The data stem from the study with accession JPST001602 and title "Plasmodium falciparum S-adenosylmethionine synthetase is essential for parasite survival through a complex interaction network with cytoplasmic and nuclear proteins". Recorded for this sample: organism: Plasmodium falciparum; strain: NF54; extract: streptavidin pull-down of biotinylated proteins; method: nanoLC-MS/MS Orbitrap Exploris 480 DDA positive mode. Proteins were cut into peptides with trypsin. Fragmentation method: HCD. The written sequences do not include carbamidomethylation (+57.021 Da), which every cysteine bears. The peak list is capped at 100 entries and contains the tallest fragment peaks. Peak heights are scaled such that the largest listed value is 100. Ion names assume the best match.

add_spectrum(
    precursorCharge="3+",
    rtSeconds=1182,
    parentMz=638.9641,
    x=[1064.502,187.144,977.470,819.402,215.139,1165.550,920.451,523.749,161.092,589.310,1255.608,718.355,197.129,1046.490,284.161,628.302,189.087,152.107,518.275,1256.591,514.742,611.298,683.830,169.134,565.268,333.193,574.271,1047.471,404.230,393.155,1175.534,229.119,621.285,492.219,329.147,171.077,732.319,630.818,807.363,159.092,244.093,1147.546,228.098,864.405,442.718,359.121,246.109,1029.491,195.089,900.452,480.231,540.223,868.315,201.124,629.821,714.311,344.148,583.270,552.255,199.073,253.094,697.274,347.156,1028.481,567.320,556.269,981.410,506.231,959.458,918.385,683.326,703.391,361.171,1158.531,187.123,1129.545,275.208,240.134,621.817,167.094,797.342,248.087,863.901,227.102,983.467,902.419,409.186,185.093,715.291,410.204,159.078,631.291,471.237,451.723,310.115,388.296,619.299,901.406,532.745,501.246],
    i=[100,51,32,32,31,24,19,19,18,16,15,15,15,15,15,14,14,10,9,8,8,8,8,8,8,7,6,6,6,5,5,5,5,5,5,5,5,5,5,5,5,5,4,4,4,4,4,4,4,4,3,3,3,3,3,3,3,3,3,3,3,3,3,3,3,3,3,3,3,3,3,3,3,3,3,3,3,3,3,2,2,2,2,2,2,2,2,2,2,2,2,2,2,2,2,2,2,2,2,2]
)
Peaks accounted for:
| m/z | ion |
|---|---|
| 161.092 | a(2) |
| 171.077 | b(2)-18 |
| 189.087 | b(2) |
| 275.208 | y(2) |
| 284.161 | b(3)-18 |
| 388.296 | y(3) |
| 619.299 | y(10)-18^2 |
| 628.302 | y(10)^2 |
| 683.326 | y(11)-18^2 |
| 683.830 | y(11)-17^2 |
| 807.363 | y(13)^2 |
| 863.901 | y(14)^2 |
| 864.405 | y(14)^2 M+1 |
| 900.452 | y(7) |
| 1029.491 | y(8) |
| 1158.531 | y(9) |
| 1255.608 | y(10) |
Best hit: STLDDQPEEDMHEIKK, confident
Mods: none
Chemical formula: C79H127N21O32S
Theoretical neutral mass: 1913.8677 Da
Explained intensity: 16%
Bonds covered: 8 of 15
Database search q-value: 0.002
Observed mass: 1913.870 Da
Order not fixed by the main ion series: S1-T2, D4-Q6, D10-E13